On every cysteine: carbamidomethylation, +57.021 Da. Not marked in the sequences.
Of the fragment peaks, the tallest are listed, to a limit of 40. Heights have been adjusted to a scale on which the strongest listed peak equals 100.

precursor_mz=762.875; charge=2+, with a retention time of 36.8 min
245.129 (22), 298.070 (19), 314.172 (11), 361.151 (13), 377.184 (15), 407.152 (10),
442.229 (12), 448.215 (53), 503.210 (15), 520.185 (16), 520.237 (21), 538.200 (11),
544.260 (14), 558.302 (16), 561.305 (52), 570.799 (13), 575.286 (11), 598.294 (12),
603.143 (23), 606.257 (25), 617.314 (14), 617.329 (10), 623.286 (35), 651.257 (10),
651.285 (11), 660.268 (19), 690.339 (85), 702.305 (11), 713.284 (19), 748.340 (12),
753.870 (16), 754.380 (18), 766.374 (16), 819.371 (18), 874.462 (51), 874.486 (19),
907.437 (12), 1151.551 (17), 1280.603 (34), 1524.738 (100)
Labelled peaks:
377.184 → y3
448.215 → y4
561.305 → y5
690.339 → y6
874.462 → y8
1151.551 → y10
1280.603 → y11
245.129 → b2
651.285 → b5
623.286 → a5
753.870 → parent-H2O++
1524.738 → parent
314.172 → LAE internal
520.237 → ENYL internal
538.200 → MENY internal
Peptide: LMENYLAEIASDR - 99%
Modified residues: none; Monoisotopic mass: 1523.7290 Da; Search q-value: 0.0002; Neutral mass: 1523.735 Da; Order taken from the database: L1-M2, N4-Y5, L6-A7, S11-R13

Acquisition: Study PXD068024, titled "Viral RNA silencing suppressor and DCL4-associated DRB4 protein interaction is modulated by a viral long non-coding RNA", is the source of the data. Sample from Nicotiana benthamiana. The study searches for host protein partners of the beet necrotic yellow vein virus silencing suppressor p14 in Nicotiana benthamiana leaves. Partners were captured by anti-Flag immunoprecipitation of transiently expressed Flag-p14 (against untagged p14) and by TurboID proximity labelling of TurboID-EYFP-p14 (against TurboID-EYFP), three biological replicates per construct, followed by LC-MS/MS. Sample conditions: material: leaf; treatment: TurboID-EYFP-p14 (bait); extract: streptavidin enrichment of biotinylated proteins; dose: 200 µM biotin; time: 40 h post-infiltration plus 6 h biotin; method: timsTOF Pro 2, DDA. Proteins were subjected to digestion with trypsin.